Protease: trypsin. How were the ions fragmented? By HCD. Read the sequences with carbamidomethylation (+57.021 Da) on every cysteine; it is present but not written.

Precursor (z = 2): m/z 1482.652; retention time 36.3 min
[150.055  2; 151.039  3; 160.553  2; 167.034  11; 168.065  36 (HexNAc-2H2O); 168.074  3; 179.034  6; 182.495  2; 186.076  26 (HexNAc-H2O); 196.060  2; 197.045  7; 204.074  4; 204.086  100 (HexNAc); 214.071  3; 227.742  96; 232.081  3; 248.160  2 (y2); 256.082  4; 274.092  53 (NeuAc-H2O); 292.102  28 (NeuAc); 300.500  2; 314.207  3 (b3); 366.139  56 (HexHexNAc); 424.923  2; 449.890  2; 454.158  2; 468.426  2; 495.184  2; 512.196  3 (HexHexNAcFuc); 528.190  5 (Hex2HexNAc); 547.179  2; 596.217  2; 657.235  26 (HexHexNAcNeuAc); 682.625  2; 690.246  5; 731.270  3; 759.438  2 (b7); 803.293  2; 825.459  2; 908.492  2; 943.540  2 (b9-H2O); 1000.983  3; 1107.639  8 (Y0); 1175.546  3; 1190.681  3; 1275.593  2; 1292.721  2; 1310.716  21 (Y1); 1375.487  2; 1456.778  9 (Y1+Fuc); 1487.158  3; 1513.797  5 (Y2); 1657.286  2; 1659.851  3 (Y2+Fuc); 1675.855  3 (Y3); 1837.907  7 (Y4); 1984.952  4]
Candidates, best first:
1. VLTLAN[+1856.6556]FTTK (fairly high)
Modified residues: an N-glycan of composition HexNAc3Hex5Fuc1NeuAc1 on N6; Theoretical neutral mass: 2963.2891 Da; Bond coverage: 3 of 9; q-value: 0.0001; Stretches of unproven order: V1-T3, L4-F7, T9-K10